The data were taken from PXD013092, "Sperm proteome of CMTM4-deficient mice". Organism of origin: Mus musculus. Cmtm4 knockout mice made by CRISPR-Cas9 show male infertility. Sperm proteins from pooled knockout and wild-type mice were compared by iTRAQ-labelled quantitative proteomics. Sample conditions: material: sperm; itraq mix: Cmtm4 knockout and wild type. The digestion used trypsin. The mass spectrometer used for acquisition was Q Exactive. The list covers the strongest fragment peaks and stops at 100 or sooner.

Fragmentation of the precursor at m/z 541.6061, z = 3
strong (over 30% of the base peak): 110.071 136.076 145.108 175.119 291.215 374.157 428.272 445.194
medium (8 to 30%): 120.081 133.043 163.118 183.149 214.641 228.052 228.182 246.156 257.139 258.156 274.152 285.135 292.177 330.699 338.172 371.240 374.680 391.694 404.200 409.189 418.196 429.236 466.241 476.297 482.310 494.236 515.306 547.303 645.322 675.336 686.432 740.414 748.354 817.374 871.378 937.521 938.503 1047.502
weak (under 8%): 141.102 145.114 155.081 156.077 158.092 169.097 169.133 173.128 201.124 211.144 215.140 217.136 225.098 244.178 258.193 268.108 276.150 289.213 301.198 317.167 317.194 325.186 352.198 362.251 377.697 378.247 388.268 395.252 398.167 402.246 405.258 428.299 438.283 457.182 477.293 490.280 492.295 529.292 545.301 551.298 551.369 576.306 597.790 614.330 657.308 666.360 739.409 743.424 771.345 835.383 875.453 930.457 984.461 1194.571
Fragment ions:
y1 291.215
y2 428.272
y2(2+) 214.641
y3 515.306
y3(2+) 258.156
y4 675.336
y4(2+) 338.172
y6 875.453
y8 1047.502
y9 1194.571
y9(2+) 597.790
b1 292.177
b2 429.236
b3 576.306
b4(2+) 317.167
b5 748.354
b5(2+) 374.680
b6 835.383
b6(2+) 418.196
y10-H2O(2+) 657.308
b6-H2O 817.374
b6-H2O(2+) 409.189
b7-H2O 930.457
internal HFGD 457.182
immonium H 110.071
immonium F 120.081
immonium C(cam) 133.043
whole tag 145.108
y2(2+) iso1 215.140
Peptide: (itraq4)-FHFGDSLC(cam)SHK(itraq4) 0.99
Modifications: an iTRAQ 4-plex tag on the N-terminus, carbamidomethylation on C8 and an iTRAQ 4-plex tag on K11 | Calculated monoisotopic mass: 1621.7915 Da | Error: +3.1 ppm | Matched intensity: 44% | Bonds covered: 10 of 10 | Taxon: Mus musculus | Residues the ladder does not order: none